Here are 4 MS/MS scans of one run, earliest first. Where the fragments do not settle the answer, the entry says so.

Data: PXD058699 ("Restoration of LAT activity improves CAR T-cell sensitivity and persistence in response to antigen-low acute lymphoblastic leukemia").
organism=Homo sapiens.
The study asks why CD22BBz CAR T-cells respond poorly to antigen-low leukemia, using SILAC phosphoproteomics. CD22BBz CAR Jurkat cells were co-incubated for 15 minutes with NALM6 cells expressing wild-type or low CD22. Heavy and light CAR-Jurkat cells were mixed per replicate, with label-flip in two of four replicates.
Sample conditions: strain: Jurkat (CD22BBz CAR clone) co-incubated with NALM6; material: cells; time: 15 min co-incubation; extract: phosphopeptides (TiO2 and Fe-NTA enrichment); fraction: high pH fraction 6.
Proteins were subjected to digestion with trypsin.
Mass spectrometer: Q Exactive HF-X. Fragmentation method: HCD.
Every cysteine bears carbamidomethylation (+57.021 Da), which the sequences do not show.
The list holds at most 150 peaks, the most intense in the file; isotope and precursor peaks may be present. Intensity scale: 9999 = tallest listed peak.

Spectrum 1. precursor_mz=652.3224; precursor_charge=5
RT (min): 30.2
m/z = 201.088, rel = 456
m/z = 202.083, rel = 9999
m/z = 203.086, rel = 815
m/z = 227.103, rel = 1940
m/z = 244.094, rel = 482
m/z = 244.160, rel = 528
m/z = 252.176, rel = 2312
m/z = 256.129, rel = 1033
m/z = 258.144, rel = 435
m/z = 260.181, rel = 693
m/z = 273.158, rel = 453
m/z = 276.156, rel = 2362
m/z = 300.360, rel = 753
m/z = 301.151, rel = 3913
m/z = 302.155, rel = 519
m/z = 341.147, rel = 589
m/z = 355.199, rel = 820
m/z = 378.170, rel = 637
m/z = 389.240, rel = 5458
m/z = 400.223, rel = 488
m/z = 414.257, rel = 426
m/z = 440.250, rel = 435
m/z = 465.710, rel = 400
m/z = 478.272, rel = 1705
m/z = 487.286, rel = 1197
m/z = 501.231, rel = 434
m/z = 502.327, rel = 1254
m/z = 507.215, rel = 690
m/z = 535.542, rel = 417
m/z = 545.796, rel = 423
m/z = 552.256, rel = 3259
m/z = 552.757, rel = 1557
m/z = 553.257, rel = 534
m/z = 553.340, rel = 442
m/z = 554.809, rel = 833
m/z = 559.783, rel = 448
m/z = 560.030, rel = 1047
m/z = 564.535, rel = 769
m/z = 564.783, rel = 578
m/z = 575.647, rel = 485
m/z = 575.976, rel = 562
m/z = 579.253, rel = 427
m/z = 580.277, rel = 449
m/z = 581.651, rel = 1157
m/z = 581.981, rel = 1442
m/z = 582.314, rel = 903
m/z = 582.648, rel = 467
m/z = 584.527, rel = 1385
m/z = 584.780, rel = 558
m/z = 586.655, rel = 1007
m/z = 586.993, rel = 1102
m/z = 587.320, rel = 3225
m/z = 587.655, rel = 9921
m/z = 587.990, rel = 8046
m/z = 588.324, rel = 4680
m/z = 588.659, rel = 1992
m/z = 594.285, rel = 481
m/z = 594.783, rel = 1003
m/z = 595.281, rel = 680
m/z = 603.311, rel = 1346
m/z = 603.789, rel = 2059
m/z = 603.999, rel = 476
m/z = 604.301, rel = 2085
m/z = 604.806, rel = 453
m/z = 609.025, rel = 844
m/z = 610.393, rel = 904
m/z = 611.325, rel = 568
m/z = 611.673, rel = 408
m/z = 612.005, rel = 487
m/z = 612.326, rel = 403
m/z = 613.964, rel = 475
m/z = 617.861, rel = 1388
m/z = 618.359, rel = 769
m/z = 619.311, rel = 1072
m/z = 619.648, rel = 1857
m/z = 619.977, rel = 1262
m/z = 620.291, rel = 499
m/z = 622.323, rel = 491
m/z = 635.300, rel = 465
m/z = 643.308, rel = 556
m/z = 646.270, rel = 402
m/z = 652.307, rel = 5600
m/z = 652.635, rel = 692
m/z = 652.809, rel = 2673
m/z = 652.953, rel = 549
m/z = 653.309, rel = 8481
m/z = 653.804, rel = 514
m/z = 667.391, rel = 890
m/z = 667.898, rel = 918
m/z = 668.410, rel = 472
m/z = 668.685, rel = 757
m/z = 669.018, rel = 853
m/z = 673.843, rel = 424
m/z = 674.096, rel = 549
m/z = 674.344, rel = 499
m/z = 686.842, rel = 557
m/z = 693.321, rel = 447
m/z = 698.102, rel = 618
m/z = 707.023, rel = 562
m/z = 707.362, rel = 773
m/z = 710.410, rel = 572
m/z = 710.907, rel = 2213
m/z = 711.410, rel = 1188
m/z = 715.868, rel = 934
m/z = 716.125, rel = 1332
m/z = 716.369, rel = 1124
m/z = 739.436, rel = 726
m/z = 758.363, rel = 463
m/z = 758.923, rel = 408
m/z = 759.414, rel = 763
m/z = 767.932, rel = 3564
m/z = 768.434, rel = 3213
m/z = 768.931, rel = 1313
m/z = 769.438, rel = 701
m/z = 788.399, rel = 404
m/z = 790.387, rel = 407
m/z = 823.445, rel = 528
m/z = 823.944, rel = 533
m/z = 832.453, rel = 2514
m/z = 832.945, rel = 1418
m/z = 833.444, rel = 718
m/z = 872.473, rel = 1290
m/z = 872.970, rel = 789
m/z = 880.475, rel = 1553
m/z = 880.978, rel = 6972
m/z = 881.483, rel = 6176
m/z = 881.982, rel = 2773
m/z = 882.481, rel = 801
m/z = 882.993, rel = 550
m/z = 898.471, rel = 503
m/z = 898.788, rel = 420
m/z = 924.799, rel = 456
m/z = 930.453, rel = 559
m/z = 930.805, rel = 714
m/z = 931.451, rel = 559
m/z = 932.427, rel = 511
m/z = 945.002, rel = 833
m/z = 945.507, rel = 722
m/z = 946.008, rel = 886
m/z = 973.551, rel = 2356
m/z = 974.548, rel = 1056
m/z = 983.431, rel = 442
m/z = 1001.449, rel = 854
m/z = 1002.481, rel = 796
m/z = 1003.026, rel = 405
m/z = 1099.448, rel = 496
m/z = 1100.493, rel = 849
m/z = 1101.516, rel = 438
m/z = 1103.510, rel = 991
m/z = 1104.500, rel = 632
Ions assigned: 202.083: b2 | 587.655: y15(3+) | 587.990: y15(3+)+i | 880.978: y15(2+) | 881.483: y15(2+)+i | 588.324: y15(3+)+2i | 301.151: b3 | 767.932: y13(2+) | 768.434: y13(2+)+i | 881.982: y15(2+)+2i | 832.453: y14(2+) | 973.551: y8 | 252.176: y2 | 710.907: y12(2+) | 588.659: y15(3+)+3i | 227.103: int(PE) | 478.272: y4 | 617.861: y10(2+) | 768.931: y13(2+)+2i | 872.473: y15-NH3(2+) | 711.410: y12(2+)+i | 974.548: y8+i | 667.898: y11(2+)+i | 610.393: y5 | 667.391: y11(2+) | 946.008: y17(2+)+2i | 945.002: y17(2+) | 203.086: b2+i | 882.481: y15(2+)+3i | 872.970: y15-NH3(2+)+i | 618.359: y10(2+)+i | 759.414: y13-NH3(2+) | 739.436: y6 | 945.507: y17(2+)+i | 769.438: y13(2+)+3i | 341.147: int(PEN) | 823.944: y14-H2O(2+)+i | 823.445: y14-H2O(2+) | 302.155: b3+i | 400.223: b4 | 244.094: int(NE) | 201.088: int(EA) | 273.158: a3 | 553.340: y9(2+) | 758.923: y13-H2O(2+) | 646.270: b6-H2O
Putative IDs:
  SNVVS[+79.9663]PTK[+4.0251]NEDNGAPENSVEK[+4.0251]PHEK[+4.0251]PEAR[+6.0201] 0.85
  SNVVSPT[+79.9663]K[+4.0251]NEDNGAPENSVEK[+4.0251]PHEK[+4.0251]PEAR[+6.0201] 0.10
Same sequence; the site is what is uncertain.
Precursor mass error: -2.8 ppm; Intensity explained: 48%; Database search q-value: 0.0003

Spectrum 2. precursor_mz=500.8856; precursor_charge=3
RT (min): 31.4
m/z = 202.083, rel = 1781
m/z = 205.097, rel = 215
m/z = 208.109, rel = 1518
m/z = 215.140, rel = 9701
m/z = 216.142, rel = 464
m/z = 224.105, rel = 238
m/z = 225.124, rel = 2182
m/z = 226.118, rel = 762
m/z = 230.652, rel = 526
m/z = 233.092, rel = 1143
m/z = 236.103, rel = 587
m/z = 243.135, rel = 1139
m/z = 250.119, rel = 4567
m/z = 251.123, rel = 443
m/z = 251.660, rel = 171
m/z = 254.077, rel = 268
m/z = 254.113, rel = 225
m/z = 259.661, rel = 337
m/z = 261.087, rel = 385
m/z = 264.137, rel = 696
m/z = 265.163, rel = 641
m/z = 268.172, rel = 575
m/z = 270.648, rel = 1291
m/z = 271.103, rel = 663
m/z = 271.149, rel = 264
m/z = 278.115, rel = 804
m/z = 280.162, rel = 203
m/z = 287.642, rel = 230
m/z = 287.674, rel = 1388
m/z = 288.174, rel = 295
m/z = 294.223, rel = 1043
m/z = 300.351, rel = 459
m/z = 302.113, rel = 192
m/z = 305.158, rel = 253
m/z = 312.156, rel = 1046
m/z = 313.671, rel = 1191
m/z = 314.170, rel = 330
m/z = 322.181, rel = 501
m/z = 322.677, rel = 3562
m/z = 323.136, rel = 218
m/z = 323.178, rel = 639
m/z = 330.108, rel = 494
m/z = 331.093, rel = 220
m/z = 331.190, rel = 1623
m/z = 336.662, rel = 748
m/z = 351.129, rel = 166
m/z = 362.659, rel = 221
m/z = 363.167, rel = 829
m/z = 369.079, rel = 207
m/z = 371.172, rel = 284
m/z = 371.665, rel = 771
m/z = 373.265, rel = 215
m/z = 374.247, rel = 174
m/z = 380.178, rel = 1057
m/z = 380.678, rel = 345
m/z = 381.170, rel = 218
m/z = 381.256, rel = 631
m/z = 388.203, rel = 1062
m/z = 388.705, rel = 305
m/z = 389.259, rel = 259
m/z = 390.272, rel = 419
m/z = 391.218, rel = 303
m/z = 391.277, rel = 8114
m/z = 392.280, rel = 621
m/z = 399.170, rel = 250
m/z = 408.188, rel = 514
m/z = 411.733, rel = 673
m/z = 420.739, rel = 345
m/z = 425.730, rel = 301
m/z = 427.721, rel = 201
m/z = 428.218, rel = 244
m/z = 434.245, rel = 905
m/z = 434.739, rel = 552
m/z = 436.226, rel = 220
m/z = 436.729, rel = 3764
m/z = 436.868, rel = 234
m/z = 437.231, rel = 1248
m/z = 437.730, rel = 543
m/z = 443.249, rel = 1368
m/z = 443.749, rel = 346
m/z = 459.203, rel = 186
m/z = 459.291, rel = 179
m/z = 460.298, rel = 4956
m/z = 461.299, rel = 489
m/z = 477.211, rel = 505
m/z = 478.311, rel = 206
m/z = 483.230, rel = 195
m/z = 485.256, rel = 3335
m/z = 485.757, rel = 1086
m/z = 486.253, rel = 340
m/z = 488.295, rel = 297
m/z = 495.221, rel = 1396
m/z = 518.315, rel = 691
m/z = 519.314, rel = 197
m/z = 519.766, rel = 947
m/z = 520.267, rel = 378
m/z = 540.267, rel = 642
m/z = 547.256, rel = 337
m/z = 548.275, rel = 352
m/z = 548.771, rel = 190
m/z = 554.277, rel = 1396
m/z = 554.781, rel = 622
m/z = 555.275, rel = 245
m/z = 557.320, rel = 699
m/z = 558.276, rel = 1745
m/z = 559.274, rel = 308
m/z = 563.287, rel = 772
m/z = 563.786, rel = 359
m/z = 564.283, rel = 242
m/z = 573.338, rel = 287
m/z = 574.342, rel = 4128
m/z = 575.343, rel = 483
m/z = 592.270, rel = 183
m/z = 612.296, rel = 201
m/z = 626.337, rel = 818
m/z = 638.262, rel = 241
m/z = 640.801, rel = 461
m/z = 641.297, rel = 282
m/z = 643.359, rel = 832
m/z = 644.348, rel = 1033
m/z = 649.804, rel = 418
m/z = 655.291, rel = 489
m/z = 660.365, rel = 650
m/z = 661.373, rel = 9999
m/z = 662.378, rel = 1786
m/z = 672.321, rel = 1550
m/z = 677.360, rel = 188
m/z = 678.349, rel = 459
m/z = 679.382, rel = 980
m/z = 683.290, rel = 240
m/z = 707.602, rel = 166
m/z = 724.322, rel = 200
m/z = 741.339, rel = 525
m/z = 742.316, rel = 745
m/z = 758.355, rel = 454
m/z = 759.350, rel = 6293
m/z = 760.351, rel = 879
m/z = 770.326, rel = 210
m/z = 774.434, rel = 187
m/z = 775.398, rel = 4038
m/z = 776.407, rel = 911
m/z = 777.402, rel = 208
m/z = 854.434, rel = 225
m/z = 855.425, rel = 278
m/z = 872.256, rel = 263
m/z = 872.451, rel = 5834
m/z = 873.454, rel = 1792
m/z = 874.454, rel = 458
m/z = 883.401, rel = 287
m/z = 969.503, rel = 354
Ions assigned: 872.451: y7 | 250.119: a2 | 775.398: y6 | 436.729: y7(2+) | 485.256: y8(2+) | 873.454: y7+i | 437.231: y7(2+)+i | 485.757: y8(2+)+i | 388.203: y6(2+) | 519.766: y9-H3PO4(2+) | 776.407: y6+i | 278.115: b2 | 563.287: y10-H3PO4(2+) | 518.315: y4 | 381.256: y3 | 268.172: y2 | 437.730: y7(2+)+2i | 678.349: y5 | 874.454: y7+2i | 251.123: a2+i | 261.087: b2-NH3 | 520.267: y9-H3PO4(2+)+i | 563.786: y10-H3PO4(2+)+i | 969.503: y8 | 259.661: y4(2+) | 388.705: y6(2+)+i | 855.425: y7-NH3 | 428.218: y7-NH3(2+) | 564.283: y10-H3PO4(2+)+2i | 854.434: y7-H2O | 427.721: y7-H2O(2+) | 519.314: y4+i
Putative IDs:
  NYSS[+79.9663]PPPCHLSR[+6.0201] 0.90
  NYS[+79.9663]SPPPCHLSR[+6.0201] 0.05
Same sequence; the site is what is uncertain.
Precursor mass error: +1.7 ppm; Intensity explained: 25%

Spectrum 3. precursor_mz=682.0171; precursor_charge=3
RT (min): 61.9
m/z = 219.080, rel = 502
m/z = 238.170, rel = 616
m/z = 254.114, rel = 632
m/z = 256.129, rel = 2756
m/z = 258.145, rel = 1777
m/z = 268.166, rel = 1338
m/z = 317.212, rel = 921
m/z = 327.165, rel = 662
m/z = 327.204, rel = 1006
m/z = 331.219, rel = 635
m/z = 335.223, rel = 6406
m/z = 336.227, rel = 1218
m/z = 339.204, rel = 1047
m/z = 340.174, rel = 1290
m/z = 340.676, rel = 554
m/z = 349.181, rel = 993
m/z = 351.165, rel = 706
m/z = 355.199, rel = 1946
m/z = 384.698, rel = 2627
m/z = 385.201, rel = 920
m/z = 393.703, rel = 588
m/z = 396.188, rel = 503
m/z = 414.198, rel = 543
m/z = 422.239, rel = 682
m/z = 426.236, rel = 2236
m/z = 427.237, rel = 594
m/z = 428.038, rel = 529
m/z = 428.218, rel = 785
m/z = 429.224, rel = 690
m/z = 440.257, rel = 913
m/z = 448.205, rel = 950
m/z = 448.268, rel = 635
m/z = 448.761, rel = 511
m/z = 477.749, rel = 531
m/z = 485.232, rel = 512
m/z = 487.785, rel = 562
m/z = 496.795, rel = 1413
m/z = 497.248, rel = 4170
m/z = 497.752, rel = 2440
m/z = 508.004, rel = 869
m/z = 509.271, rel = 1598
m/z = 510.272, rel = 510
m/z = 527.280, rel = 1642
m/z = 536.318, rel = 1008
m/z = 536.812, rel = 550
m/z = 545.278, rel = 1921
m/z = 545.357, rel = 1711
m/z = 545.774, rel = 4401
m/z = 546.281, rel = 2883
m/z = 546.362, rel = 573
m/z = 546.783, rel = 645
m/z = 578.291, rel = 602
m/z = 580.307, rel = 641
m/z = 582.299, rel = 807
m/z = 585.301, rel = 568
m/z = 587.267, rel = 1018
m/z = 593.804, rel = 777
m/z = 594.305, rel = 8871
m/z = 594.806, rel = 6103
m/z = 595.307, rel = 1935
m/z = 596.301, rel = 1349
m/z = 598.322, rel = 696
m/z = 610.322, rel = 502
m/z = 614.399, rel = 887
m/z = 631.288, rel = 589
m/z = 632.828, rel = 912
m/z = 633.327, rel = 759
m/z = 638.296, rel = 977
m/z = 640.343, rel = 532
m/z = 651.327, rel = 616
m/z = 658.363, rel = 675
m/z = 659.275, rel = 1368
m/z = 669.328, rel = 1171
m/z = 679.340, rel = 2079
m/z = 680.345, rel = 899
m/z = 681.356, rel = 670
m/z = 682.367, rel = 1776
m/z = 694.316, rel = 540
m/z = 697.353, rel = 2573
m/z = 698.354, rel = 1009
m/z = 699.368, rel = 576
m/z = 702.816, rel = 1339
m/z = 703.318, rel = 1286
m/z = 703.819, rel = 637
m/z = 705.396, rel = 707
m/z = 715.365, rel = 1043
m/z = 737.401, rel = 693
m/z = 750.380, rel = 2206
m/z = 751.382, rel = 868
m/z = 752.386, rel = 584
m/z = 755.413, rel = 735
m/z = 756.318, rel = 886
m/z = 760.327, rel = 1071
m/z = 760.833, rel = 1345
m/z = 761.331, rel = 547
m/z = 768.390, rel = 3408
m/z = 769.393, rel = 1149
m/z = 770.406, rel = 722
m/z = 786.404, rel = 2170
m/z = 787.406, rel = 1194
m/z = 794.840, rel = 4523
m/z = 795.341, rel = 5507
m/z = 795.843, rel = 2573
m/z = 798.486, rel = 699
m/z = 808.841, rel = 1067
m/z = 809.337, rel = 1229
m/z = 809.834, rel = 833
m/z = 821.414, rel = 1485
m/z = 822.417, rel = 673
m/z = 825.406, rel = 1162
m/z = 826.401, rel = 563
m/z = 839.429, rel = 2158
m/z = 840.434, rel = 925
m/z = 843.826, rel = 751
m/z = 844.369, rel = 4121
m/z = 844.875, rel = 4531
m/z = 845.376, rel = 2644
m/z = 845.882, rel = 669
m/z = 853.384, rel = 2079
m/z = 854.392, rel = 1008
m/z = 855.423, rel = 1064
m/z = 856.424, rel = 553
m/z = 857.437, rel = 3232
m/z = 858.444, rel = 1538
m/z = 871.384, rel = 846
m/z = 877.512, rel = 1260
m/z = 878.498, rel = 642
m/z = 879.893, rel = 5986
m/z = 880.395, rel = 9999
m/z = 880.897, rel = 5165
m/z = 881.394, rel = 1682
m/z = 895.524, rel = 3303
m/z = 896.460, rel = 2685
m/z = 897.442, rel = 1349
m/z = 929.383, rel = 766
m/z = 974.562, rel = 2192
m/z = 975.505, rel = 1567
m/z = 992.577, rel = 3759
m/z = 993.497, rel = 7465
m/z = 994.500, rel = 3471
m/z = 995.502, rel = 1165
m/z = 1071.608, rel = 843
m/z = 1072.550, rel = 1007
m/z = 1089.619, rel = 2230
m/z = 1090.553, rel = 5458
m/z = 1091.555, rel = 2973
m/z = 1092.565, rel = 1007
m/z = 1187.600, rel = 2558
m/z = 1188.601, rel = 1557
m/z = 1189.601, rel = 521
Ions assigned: 594.305: y11(2+) | 993.497: y9 | 335.223: y3 | 594.806: y11(2+)+i | 1090.553: y10 | 545.774: y10(2+) | 497.248: y9(2+) | 992.577: y10-H3PO4 | 994.500: y9+i | 768.390: b9-H2O | 895.524: y9-H3PO4 | 857.437: b10 | 1091.555: y10+i | 546.281: y10(2+)+i | 256.129: b3 | 697.353: b8-H2O | 1187.600: y11 | 497.752: y9(2+)+i | 426.236: b5 | 1089.619: y11-H3PO4 | 750.380: y15-H2O(2+) | 786.404: b9 | 839.429: b10-H2O | 355.199: b4 | 595.307: y11(2+)+2i | 545.357: y5 | 527.280: b6 | 509.271: b6-H2O | 1188.601: y11+i | 858.444: b10+i | 496.795: y10-H3PO4(2+) | 596.301: b7-H2O | 268.166: int(PAV) | 336.227: y3+i | 787.406: b9+i | 995.502: y9+2i | 769.393: b9-H2O+i | 339.204: int(PAVA) | 715.365: b8 | 698.354: b8-H2O+i | 1072.550: y10-H2O | 1092.565: y10+2i | 327.204: a4 | 840.434: b10-H2O+i | 317.212: y3-H2O | 546.783: y10(2+)+2i | 448.268: y9-H3PO4(2+) | 238.170: y2 | 427.237: b5+i | 546.362: y5+i | 585.301: y11-H2O(2+) | 1189.601: y11+2i | 510.272: b6-H2O+i
Putative IDs:
  SPAVATSTAAPPPPSS[+79.9663]PLPSK[+4.0251] 0.80
  SPAVATSTAAPPPPS[+79.9663]SPLPSK[+4.0251] 0.20
Same sequence; the site is what is uncertain.

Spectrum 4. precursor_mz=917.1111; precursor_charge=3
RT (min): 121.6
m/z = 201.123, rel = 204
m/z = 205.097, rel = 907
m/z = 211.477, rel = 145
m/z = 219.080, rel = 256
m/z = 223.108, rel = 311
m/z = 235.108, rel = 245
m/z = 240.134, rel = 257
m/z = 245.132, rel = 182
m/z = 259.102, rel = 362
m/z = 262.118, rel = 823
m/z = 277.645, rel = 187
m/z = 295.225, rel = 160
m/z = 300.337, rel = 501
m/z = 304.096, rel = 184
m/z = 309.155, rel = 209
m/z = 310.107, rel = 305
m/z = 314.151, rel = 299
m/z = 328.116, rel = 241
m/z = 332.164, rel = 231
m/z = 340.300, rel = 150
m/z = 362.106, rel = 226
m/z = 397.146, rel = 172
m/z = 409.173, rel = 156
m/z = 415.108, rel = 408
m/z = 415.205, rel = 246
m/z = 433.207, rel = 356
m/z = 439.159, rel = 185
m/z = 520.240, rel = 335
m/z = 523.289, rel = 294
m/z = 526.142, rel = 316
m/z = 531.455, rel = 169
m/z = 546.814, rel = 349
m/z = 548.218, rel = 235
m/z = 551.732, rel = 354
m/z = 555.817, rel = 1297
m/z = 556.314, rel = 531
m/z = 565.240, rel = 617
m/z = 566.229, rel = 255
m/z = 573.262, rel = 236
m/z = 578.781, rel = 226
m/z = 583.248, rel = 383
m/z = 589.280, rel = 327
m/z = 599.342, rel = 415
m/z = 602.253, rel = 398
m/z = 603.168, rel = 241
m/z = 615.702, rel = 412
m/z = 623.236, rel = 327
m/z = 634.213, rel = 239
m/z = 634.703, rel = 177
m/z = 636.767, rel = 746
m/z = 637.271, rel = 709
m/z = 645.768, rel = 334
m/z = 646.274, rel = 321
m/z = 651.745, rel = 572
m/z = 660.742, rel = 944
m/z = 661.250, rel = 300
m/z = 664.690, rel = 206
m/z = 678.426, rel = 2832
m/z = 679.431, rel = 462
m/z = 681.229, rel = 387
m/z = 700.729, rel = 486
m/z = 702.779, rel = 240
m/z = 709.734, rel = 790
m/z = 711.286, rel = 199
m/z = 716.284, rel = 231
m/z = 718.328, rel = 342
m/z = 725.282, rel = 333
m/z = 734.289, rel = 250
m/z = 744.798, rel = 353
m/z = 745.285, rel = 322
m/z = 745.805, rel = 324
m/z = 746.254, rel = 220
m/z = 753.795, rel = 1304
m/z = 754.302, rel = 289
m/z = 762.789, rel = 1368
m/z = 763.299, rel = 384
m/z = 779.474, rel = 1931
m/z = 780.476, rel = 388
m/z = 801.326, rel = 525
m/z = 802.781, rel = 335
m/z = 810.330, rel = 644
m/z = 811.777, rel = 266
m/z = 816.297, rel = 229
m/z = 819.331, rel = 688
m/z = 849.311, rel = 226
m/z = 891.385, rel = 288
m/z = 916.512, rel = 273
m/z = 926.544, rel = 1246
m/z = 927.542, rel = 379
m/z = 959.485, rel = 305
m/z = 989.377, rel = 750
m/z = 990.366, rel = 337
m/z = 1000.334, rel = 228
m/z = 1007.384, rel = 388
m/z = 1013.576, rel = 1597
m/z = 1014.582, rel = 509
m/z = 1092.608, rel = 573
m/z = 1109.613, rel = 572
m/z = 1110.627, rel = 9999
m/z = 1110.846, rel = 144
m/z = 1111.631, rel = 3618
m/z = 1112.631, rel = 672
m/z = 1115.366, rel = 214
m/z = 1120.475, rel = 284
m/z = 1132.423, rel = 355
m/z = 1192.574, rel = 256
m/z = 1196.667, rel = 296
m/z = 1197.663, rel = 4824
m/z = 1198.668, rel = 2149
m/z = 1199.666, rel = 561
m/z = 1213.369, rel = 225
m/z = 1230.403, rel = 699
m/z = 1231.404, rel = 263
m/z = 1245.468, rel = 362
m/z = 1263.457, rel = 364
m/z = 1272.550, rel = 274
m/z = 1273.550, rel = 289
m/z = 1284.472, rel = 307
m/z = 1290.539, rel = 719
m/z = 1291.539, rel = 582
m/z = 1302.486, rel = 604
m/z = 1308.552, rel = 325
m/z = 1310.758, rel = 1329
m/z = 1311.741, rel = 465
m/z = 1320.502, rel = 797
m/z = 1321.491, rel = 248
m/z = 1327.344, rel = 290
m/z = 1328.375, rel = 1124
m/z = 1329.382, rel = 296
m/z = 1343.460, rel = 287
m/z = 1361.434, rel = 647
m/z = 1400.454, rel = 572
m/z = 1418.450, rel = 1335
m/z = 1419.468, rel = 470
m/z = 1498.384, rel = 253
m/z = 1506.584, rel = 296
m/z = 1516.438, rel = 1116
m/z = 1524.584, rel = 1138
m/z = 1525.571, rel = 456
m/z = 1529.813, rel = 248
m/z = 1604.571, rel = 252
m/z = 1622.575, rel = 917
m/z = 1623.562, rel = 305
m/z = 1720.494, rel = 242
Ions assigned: 1110.627: y10 | 1197.663: y11 | 1111.631: y10+i | 678.426: y6 | 1198.668: y11+i | 779.474: y7 | 1013.576: y9 | 1310.758: y12 | 555.817: y10(2+) | 926.544: y8 | 989.377: b11-H2O | 1290.539: b14-H2O | 1112.631: y10+2i | 1291.539: b14-H2O+i | 1092.608: y10-H2O | 1199.666: y11+2i | 556.314: y10(2+)+i | 1014.582: y9+i | 679.431: y6+i | 599.342: y11(2+) | 780.476: y7+i | 1007.384: b11 | 681.229: b7 | 583.248: b7-H3PO4 | 927.542: y8+i | 259.102: b3 | 433.207: int(PSFT) | 546.814: y10-H2O(2+) | 990.366: b11-NH3 | 1308.552: b14 | 1120.475: b12 | 240.134: int(APA) | 219.080: int(SM) | 235.108: int(SF) | 332.164: int(SML) | 849.311: b9 | 201.123: int(SI) | 245.132: int(ML)
Putative IDs:
  GNSSS[+79.9663]PAPAASITSMLSPSFTPTSVIR[+6.0201] 0.70
  GNSS[+79.9663]SPAPAASITSMLSPSFTPTSVIR[+6.0201] 0.25
Same sequence; the site is what is uncertain.